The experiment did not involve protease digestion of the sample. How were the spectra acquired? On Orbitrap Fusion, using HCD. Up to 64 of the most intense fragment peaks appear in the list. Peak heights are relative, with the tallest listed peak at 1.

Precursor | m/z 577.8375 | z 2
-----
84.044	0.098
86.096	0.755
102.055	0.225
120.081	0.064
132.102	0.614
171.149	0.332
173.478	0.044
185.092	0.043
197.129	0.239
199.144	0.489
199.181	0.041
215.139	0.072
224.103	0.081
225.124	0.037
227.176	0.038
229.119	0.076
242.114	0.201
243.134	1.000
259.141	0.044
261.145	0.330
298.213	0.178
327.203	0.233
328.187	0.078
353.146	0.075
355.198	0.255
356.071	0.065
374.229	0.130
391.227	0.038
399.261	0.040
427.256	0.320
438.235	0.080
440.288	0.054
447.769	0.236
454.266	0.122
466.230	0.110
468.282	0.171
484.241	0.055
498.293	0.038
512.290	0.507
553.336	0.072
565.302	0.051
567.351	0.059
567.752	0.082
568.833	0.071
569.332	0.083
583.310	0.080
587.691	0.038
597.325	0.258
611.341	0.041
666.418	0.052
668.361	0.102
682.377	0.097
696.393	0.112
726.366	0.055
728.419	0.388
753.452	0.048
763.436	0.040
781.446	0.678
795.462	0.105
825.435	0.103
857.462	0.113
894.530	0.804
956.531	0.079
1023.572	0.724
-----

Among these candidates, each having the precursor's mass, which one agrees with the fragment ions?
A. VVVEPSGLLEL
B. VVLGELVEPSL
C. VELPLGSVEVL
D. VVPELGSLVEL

A.

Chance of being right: 0.99
Peak labels:
132.10	y1
261.15	y2
374.23	y3
728.42	y7
857.46	y8
956.53	y9
199.14	b2
298.21	b3
427.26	b4
611.34	b6
668.36	b7
781.45	b8
894.53	b9
1023.57	b10
243.13	y2-H2O
763.44	b8-H2O
171.15	a2
399.26	a4
753.45	a8
568.83	parent-H2O²⁺
185.09	internal PS
199.18	internal LL-CO
224.10	internal PSG-H2O
227.18	internal LL
229.12	internal VE
242.11	internal PSG
328.19	internal VVE
355.20	internal PSGL
468.28	internal PSGLL
597.33	internal PSGLLE
84.04	Imm-E-H2O
86.10	Imm-L/I
102.06	Imm-E
569.33	parent-H2O²⁺ M+1